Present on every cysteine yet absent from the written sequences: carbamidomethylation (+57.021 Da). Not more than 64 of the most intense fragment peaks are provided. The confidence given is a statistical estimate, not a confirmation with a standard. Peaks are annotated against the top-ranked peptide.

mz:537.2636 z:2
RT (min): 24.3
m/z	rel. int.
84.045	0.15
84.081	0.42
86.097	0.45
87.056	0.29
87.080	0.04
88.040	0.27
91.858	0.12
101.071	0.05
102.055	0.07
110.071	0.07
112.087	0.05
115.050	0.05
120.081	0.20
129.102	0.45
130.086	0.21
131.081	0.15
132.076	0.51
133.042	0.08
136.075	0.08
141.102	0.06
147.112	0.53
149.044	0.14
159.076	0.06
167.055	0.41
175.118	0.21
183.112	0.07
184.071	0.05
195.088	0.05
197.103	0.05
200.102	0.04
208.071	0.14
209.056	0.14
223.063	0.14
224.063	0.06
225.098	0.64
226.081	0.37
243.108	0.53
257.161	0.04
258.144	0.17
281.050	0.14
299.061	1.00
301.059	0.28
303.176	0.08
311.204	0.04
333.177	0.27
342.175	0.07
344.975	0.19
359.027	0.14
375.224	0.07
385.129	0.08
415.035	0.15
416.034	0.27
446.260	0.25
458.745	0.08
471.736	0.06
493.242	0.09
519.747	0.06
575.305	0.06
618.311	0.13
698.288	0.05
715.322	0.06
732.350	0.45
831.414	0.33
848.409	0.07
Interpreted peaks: immonium E-18 (84.05), immonium K-17 (84.08), immonium L/I (86.10), a1 (87.06), immonium D (88.04), immonium Q (101.07), immonium E (102.06), y1-18 (129.10), y1-17 (130.09), y1 (147.11), b2-18 (225.10), b2-17 (226.08), b2 (243.11), y2-18 (258.14), y3 (333.18), b3 (342.18), y4 (446.26), y6 (618.31), y7-17 (715.32), y7 (732.35), y8 (831.41)
Top hit: NQVNGDLGEK
Probability: 0.99
Other candidates: none
PTMs: none; Molecular formula: C43H72N14O18; Theoretical neutral mass: 1072.5149 Da; Mass error: -2.1 ppm; Explained intensity: 51%; Cleavages seen: 6 of 9; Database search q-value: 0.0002; Observed mass: 1072.513 Da

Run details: The sample analysed here came from Saccharomyces cerevisiae. Yeast tryptic digest (200 ng) spiked with six protein digests; reduced, iodoacetamide-alkylated, trypsin digested; 110 min C18 nanoLC gradient on Easy-nLC 1000; Q Exactive DDA top-10 HCD, profile mode. Conditions of this sample: strain: S288c (ATCC 204508); material: tryptic digest of whole cells with spiked-in protein digests; spike-in mixture: sample 1. For digestion, trypsin was used. Spectra were recorded on Q Exactive using HCD fragmentation.